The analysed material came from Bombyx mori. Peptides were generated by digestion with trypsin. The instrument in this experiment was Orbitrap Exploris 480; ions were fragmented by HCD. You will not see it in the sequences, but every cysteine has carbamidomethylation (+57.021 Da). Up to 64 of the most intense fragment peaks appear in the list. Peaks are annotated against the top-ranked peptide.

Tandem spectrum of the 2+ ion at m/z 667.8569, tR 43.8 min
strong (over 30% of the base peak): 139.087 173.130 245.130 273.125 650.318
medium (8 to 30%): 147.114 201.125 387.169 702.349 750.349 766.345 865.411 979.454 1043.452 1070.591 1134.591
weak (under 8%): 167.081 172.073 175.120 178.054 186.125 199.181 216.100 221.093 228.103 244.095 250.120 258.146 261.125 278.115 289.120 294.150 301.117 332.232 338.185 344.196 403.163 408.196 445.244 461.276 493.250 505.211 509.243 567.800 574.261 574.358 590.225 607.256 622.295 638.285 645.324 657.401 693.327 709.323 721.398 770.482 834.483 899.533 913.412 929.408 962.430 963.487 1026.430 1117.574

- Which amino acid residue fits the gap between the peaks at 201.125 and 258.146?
  gap=57.021; residue=glycine (G); residue mass=57.021

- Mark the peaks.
  y1 = 147.114 | a2 = 173.130 | b2 = 201.125 | b3 = 258.146 | internal GNE = 301.117 | y3 = 332.232 | y4 = 461.276 | y10^2 = 567.800 | y5 = 574.358 | y6-CH4SO = 657.401 | y6 = 721.398 | y7-CH4SO = 770.482 | y7 = 834.483 | y8-CH4SO = 899.533 | y10-CH4SO = 1070.591 | y10-NH3 = 1117.574 | y10 = 1134.591

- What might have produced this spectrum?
  TVGNEIM(ox)IEGKK
ID confidence: high, 99%

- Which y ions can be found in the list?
  y1, y3, y4, y5, y6, y7 and y10.

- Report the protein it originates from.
  19.5 kDa heat shock protein (D2J4T8), residues 91 to 102 (shared; other genes: 1).